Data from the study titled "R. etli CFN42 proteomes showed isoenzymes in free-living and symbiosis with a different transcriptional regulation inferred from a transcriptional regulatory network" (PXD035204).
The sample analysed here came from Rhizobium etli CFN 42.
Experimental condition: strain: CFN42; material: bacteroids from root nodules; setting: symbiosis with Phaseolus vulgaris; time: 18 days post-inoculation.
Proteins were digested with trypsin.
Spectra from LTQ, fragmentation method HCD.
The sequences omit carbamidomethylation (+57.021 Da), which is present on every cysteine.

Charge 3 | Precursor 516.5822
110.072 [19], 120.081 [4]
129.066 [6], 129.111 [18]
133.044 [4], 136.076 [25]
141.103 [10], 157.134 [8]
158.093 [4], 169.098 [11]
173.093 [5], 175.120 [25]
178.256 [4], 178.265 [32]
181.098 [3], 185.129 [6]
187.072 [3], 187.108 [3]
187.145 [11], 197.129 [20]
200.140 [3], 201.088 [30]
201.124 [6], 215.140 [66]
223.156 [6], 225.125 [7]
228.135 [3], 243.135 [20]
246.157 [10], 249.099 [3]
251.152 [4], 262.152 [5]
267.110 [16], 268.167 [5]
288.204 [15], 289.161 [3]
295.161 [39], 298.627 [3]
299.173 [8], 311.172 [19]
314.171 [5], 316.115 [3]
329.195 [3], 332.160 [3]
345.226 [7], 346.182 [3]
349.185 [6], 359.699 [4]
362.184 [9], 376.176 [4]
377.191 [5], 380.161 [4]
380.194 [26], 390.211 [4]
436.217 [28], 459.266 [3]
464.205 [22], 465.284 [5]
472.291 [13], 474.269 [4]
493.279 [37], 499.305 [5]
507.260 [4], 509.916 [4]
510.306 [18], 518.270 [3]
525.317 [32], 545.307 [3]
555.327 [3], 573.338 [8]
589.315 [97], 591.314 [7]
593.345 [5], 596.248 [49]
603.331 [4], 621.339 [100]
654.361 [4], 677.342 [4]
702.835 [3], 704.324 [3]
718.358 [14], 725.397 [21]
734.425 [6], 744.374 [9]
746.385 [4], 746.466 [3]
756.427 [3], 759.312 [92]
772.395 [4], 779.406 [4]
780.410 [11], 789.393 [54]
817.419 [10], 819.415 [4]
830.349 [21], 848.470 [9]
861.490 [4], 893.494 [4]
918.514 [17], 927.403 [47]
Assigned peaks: 175.120 -> y1; 262.152 -> y2; 349.185 -> y3; 436.217 -> y4; 596.248 -> y5; 298.627 -> y5^2; 759.312 -> y6; 380.161 -> y6^2; 830.349 -> y7; 927.403 -> y8; 464.205 -> y8^2; 267.110 -> b2; 380.194 -> b3; 493.279 -> b4; 621.339 -> b5; 311.172 -> b5^2; 359.699 -> b6^2; 158.093 -> y1-17; 332.160 -> y3-17; 249.099 -> b2-18; 362.184 -> b3-18; 603.331 -> b5-18; 772.395 -> b7-17; 465.284 -> a4; 593.345 -> a5; 141.103 -> internal PA-28; 169.098 -> internal PA; 110.072 -> imm. H; 133.044 -> imm. C(cam); 136.076 -> imm. Y
Call: HELLQPAYCSSSR (confident)
Modified residues: only the fixed ones
Intensity explained: 44%
Cleavages seen: 11 of 12
Protein: Uncharacterized protein (RHE_CH02600, Q2K714)
Likely also present: EIAEPM[Oxidation]GIR [z=2] - 243.135 -> b2; 288.204 -> y2; 314.171 -> b3; 345.226 -> y3; 589.315 -> y5; 718.358 -> y6; 789.393 -> y7